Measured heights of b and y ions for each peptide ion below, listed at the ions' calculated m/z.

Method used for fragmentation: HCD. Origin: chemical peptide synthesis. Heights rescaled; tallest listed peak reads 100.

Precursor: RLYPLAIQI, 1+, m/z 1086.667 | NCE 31
- (260.160, 29%) [y2]
- (270.192, 32%) [b2]
- (433.256, 74%) [b3]
- (643.393, 44%) [b5]
- (654.419, 100%) [y6]
- (714.430, 48%) [b6]
- (817.482, 42%) [y7]
- (827.514, 61%) [b7]
- (955.572, 85%) [b8]

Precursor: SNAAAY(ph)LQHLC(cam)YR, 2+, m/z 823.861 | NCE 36
- (175.119, 30%) [y1]
- (202.082, 100%) [b2]
- (273.119, 97%) [b3]
- (338.182, 19%) [y2]
- (344.156, 28%) [b4]
- (415.194, 10%) [b5]
- (498.213, 58%) [y3]
- (611.297, 63%) [y4]
- (616.768, 15%) [y8++]
- (652.286, 25%) [y9++]
- (658.223, 4%) [b6]
- (687.805, 18%) [y10++]
- (723.323, 11%) [y11++]
- (748.356, 96%) [y5]
- (876.414, 79%) [y6]
- (989.499, 66%) [y7]
- (1149.509, 3%) [b10]
- (1232.528, 40%) [y8]
- (1303.565, 47%) [y9]
- (1374.602, 24%) [y10]
- (1445.640, 4%) [y11]

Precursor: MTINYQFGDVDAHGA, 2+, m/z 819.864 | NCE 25
- (233.095, 37%) [b2]
- (284.135, 21%) [y3]
- (346.180, 5%) [b3]
- (355.172, 11%) [y4]
- (460.222, 26%) [b4]
- (470.199, 21%) [y5]
- (569.268, 16%) [y6]
- (623.286, 26%) [b5]
- (647.278, 5%) [y12++]
- (684.295, 16%) [y7]
- (703.820, 16%) [y13++]
- (741.316, 68%) [y8]
- (751.344, 16%) [b6]
- (888.385, 100%) [y9]
- (898.413, 5%) [b7]
- (1016.443, 42%) [y10]
- (1179.506, 53%) [y11]
- (1293.549, 47%) [y12]
- (1406.634, 11%) [y13]

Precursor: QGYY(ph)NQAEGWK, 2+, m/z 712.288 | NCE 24
- (147.113, 77%) [y1]
- (186.087, 9%) [b2]
- (333.192, 14%) [y2]
- (349.151, 12%) [b3]
- (390.214, 100%) [y3]
- (519.256, 47%) [y4]
- (538.216, 10%) [y8++]
- (590.293, 58%) [y5]
- (592.180, 3%) [b4]
- (619.748, 64%) [y9++]
- (648.258, 14%) [y10++]
- (706.223, 13%) [b5]
- (718.352, 39%) [y6]
- (832.395, 59%) [y7]
- (1075.424, 44%) [y8]
- (1238.488, 15%) [y9]
- (1295.509, 11%) [y10]